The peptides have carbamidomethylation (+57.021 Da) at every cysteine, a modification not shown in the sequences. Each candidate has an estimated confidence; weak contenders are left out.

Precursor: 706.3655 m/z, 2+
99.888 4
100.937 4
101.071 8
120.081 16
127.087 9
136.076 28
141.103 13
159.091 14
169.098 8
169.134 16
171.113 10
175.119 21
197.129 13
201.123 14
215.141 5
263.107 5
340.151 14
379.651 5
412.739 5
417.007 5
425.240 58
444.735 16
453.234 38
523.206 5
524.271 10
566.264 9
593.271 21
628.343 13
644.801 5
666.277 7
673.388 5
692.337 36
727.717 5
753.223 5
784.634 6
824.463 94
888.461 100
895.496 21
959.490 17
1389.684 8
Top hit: [Gln->pyro-Glu]-QLDIAPVVAEAM[Oxidation]R (confidence 99%)
Modified residues: cyclisation to pyroglutamate on the N-terminus and oxidation on M12; Formula: C61H102N16O20S; Mass error: -0.9 ppm; Cleavages seen: 6 of 12; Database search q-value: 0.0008
Fragment ions: {"888.461": "y8", "824.463": "y8-CH4SO", "425.240": "a4", "453.234": "b4", "692.337": "y6", "593.271": "y5", "175.119": "y1", "895.496": "y9-CH4SO", "959.490": "y9", "444.735": "y8(2+)", "340.151": "b3", "197.129": "a2", "141.103": "int. AP-CO", "628.343": "y6-CH4SO", "524.271": "b5", "171.113": "int. VA", "169.098": "int. AP", "101.071": "immonium Q"}

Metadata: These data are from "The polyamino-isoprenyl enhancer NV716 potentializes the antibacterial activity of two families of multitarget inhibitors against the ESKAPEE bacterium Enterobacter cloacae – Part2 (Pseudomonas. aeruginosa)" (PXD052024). The analysed material came from Pseudomonas aeruginosa BWHPSA046. Conditions of this sample: strain: PAO1; material: total cell lysate; extract: streptavidin enrichment of desthiobiotin-clicked proteins. The proteins underwent trypsin digestion. Measured on Q Exactive Plus. Peaks come from MaxQuant's processed lists, in which most multiply charged fragments are given as 1+.